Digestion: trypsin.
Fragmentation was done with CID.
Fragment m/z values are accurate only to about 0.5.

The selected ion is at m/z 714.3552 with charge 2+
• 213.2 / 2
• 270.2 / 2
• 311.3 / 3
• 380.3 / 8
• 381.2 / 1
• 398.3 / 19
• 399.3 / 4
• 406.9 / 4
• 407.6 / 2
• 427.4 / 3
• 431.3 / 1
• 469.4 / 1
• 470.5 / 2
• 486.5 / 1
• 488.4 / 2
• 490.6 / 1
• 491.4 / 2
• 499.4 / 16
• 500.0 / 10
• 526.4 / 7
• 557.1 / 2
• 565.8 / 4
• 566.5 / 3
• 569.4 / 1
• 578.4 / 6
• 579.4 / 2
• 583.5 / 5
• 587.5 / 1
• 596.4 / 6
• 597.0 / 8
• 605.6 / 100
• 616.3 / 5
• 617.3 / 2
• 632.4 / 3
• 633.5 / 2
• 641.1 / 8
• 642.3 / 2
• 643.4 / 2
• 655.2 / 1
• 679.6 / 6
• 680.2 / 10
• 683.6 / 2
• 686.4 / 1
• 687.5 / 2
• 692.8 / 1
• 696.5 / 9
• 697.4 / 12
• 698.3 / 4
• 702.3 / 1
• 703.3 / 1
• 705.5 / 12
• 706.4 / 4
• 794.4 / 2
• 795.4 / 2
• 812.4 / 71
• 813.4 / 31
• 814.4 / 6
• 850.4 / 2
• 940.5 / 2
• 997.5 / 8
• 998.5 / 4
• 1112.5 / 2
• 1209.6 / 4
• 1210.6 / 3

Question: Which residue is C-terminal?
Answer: R (arginine).

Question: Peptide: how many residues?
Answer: 13 residues long.

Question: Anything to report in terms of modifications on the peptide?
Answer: Negative.

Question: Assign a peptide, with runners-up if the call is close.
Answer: FAPDGKPHSTNTR
Reliability: 99%

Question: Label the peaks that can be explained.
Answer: 406.9 y_7++ | 491.4 y_4+ | 499.4 y_9++ | 578.4 y_5+ | 579.4 y_5+ iso1 | 596.4 y_11-H2O++ | 605.6 y_11++ | 616.3 b_6+ | 617.3 b_6+ iso1 | 641.1 y_12++ | 696.5 b_7-NH3+ | 697.4 y_6-H2O+ | 705.5 precursor-H2O++ | 812.4 y_7+ | 813.4 y_7+ iso1 | 850.4 b_8+ | 940.5 y_8+ | 997.5 y_9+ | 998.5 y_9+ iso1 | 1209.6 y_11+ | 1210.6 y_11+ iso1

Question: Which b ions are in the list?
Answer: b6 and b8.

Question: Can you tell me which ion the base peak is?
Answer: The signal at m/z 605.6 is annotated y_11++: the last 11 residues (PDGKPHSTNTR), charge 2+.

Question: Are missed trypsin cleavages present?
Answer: No, none.

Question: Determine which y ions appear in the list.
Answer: y4, y5, y7, y8, y9, y11 and y12.